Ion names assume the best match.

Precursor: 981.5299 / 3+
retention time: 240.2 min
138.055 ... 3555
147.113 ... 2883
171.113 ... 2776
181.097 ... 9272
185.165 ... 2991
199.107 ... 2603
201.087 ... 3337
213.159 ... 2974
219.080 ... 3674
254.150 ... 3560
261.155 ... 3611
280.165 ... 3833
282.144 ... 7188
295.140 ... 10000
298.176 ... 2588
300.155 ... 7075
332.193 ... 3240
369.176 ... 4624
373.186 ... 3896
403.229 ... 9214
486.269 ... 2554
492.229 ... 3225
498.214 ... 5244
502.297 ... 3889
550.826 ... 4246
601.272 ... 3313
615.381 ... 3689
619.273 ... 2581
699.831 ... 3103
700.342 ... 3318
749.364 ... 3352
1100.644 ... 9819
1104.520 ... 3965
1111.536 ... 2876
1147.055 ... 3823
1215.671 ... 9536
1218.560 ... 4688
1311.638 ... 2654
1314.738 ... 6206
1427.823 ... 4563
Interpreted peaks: 147.113 y1, 261.155 y2, 332.193 y3, 403.229 y4, 502.297 y5, 615.381 y6, 1100.644 y10, 550.826 y10 2+, 1215.671 y11, 1314.738 y12, 1427.823 y13, 219.080 b2, 619.273 b6, 1104.520 b11, 1218.560 b12, 171.113 int(VA), 181.097 int(PT-H2O), 185.165 int(VI-CO), 199.107 int(PT), 213.159 int(VI), 280.165 int(PTV-H2O), 298.176 int(PTV), 373.186 int(PFQ), 486.269 int(PFQI)
Peptide: AM[Oxidation]EGTIDGSLINPTVIVDPFQILVAANK
Certainty: almost certain
PTMs: oxidation on M2 | Molecular formula: C131H216N32O42S | Mass error: +7.1 ppm | Intensity explained: 61% | Cleavages seen: 14 of 27 | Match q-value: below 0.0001 | From protein: EKC/KEOPS complex subunit TPRKB (TPRKB, Q9Y3C4) | Protein's organism: Homo sapiens | Measured neutral mass: 2941.568 Da | Order not shown by the fragments: A1-M2, E3-I6, D7-I11, P13-V15, P19-I22

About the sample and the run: The specimen is from Homo sapiens. The sample: strain: SUM159; material: cancer cells; resistance: MZ1-resistant; extract: total proteome. The peptides come from proteins digested with trypsin. These are HCD spectra.